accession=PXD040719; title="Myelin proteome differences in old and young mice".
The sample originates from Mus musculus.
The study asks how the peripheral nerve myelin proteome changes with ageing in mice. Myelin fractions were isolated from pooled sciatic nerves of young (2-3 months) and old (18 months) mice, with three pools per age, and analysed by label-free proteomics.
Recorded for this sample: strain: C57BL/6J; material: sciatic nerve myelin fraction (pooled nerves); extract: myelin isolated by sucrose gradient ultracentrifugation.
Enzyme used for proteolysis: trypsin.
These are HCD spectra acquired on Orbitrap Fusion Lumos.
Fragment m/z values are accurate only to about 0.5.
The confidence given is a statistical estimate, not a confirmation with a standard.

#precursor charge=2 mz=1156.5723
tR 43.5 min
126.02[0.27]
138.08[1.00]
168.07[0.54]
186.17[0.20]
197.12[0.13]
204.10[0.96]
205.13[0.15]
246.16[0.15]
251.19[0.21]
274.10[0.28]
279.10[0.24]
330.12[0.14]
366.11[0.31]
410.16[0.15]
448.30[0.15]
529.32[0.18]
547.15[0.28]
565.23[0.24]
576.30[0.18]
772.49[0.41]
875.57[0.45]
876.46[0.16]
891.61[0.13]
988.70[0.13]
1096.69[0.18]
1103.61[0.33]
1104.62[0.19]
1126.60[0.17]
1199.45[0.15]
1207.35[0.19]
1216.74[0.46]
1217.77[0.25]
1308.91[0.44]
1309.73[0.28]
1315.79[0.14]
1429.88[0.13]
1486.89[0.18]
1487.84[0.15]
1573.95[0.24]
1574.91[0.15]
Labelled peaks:
* 448.30 = y4
* 576.30 = y6
* 772.49 = y8
* 875.57 = y9
* 988.70 = y10
* 1103.61 = y11
* 1216.74 = y12
* 1315.79 = y13
* 1429.88 = y14
* 1486.89 = y15
* 1573.95 = y16
* 279.10 = b2
* 410.16 = b3
* 1096.69 = b10
* 251.19 = a2
* 876.46 = y9 13C
* 1104.62 = y11 13C
* 1217.77 = y12 13C
* 1487.84 = y15 13C
* 1574.91 = y16 13C
Hits:
* MFMSELSGNVIDICPVGALTSK (confidence 0.99)
Formula: C100H166N24O32S3; Calculated mass: 2311.1262 Da; Mass error: +1.7 ppm; Protein match: NADH-ubiquinone oxidoreductase 75 kDa subunit, mitochondrial (Ndufs1, Q91VD9); Taxon: Mus musculus; Neutral mass: 2311.130 Da